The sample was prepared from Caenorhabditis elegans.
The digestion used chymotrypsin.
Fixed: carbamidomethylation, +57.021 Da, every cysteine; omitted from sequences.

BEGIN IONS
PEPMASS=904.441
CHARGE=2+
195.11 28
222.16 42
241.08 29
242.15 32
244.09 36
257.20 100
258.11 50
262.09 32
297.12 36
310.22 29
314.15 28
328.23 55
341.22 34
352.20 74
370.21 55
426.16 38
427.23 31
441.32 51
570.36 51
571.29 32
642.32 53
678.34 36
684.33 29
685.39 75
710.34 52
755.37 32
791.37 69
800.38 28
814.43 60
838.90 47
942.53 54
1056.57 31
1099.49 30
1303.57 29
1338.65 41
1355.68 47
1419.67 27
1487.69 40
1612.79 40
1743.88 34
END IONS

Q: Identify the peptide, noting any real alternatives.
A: KKALEDEKNM[+15.9949]TDQEL
Probability correct: 0.99

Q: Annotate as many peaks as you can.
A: 257.20 b2 +KK; 328.23 b3 +A; 441.32 b4 +L; 570.36 b5 +E; 685.39 b6 +D; 814.43 b7 +E; 942.53 b8 +K; 1056.57 b9 +N; 710.34 b12(2+) +M[+15.9949]TD; 838.90 b14(2+) +QE; 1303.57 y11-64; 1487.69 y13-64; 310.22 b3-18; 1355.68 b12-64; 1612.79 b14-64

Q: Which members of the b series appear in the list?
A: b2, b3, b4, b5, b6, b7, b8, b9, b12 and b14.

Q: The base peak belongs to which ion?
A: The m/z 257.20 peak is b2, meaning the first 2 residues (KK), charge 1+.

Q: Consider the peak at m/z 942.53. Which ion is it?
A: For m/z 942.53, the assignment is b8: the first 8 residues (KKALEDEK), charge 1+.

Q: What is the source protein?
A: 26S proteasome non-ATPase regulatory subunit 14 (rpn-11, O76577), residues 258 to 272.